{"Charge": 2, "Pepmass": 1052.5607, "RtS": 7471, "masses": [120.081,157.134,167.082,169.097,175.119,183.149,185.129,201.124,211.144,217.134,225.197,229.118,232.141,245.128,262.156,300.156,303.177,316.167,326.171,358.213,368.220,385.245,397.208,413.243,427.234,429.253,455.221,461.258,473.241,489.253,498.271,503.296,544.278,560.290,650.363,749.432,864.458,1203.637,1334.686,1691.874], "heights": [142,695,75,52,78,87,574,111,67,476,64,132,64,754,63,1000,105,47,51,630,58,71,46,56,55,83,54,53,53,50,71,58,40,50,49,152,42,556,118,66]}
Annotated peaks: 120.08 = F immonium; 157.13 = a2; 175.12 = y1; 183.15 = int LP-CO; 185.13 = b2; 201.12 = int SI; 211.14 = int LP; 217.13 = int PF-CO; 229.12 = int ID; 232.14 = y2; 245.13 = int PF; 300.16 = b3; 303.18 = y3; 326.17 = int DLP; 358.21 = int LPF; 385.25 = a4; 413.24 = b4; 473.24 = int DLPF; 489.25 = int PFLM; 503.30 = y5; 650.36 = y6; 749.43 = y7; 864.46 = y8; 1203.64 = y11; 1334.69 = y12; 1691.87 = y15
Possible sequences:
  AIDLPFLMPIEDVFSIAGR - very high, 99%
Mods: none
Calculated mass: 2103.1074 Da
Error: -0.3 ppm
Intensity explained: 88%
Backbone bonds with an ion: 12 of 18
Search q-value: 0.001

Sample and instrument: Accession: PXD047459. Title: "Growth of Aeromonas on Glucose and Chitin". Organisms in this study: Aeromonas bestiarum and Aeromonas rivuli. Experimental condition: strain: DSM 13956; material: culture supernatant (secretome); medium: M9 minimal medium with amorphous chitin 0.5 g/L. Digestion protease: trypsin. Tandem mass spectra were obtained on Q Exactive HF by means of HCD fragmentation.